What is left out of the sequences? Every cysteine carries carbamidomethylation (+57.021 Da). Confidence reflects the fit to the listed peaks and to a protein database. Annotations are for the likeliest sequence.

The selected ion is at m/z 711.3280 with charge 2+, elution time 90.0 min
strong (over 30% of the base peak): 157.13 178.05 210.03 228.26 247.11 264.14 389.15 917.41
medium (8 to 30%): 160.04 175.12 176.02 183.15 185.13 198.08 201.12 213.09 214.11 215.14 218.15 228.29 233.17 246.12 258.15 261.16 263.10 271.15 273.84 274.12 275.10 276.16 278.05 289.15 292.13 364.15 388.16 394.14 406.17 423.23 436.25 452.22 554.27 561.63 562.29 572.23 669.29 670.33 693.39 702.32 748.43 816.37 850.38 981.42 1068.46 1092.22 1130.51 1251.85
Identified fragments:
| m/z | ion |
|---|---|
| 917.41 | y7 |
| 389.15 | b3-17 |
| 264.14 | a2 |
| 423.23 | y3 |
| 275.10 | b2-17 |
| 1130.51 | y9 |
| 364.15 | internal-TFD |
| 669.29 | y5 |
| 276.16 | y2 |
| 292.13 | b2 |
| 850.38 | b7-18 |
| 554.27 | y4 |
| 258.15 | y2-18 |
| 816.37 | y6 |
| 981.42 | b8-18 |
| 406.17 | b3 |
| 702.32 | precursor-18(2+) |
| 388.16 | b3-18 |
| 394.14 | internal-FDM |
| 274.12 | b2-18 |
Top candidate: QYNVTFDMFEK
Confidence: near certain
Modified residues: none
Error: +5.7 ppm
Intensity explained: 36%
Bonds covered: 8 of 10
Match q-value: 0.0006
Measured neutral mass: 1420.641 Da
Order not shown by the fragments: Q1-Y2, E10-K11

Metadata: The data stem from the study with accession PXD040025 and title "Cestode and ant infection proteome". The sample under study is from Temnothorax nylanderi. enzyme=trypsin. Measured on Q Exactive HF (HCD).